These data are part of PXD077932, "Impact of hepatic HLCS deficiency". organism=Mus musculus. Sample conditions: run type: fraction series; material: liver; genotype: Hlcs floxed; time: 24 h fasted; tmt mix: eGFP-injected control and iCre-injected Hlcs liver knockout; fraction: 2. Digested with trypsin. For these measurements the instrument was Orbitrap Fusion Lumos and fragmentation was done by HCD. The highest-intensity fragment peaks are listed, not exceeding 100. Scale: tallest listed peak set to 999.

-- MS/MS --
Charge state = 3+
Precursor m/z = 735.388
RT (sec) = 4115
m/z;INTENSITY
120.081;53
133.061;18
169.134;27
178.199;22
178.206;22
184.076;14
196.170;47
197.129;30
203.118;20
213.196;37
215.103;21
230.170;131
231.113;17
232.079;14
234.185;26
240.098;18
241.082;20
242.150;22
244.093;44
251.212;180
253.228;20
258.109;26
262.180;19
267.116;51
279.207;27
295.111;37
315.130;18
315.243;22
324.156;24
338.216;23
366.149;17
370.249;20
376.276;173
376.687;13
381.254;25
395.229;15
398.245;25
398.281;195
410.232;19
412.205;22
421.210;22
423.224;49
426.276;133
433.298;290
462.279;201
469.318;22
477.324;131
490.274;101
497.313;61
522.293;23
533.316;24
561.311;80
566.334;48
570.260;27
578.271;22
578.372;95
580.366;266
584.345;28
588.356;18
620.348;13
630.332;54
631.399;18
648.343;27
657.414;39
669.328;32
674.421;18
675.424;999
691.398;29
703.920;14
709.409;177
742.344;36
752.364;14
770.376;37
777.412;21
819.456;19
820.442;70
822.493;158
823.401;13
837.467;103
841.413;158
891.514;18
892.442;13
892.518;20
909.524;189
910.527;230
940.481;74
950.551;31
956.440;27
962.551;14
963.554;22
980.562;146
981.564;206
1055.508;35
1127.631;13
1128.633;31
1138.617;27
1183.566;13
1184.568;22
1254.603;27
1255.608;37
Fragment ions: {"376.276": "y1", "433.298": "y2", "580.366": "y3", "709.409": "y4", "837.467": "y5", "950.551": "y6", "197.129": "b2", "423.224": "b4", "522.293": "b5", "669.328": "b6", "770.376": "b7", "841.413": "b8", "940.481": "b9", "1055.508": "b10", "1183.566": "b11", "1254.603": "b12", "691.398": "y4-H2O", "819.456": "y5-H2O", "820.442": "y5-NH3", "410.232": "y5-H2O^2+", "752.364": "b7-H2O", "777.412": "b8-CH4SO", "823.401": "b8-H2O", "169.134": "a2", "395.229": "a4", "315.130": "internal DQA", "324.156": "internal PPE", "570.260": "internal PPEVM(+15.99)", "120.081": "Imm-F", "230.170": "tag ion", "1255.608": "b12 M+1"}
Candidates:
1. VPPEVM(+15.99)TAVDQALQEFGK(+229.16) (99%)
PTMs: oxidation on M6 and a TMT 6/10/11-plex tag on K18
Monoisotopic mass: 2203.1398 Da
Matched intensity: 32%
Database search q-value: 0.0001
Protein's organism: Mus musculus
Observed mass: 2203.142 Da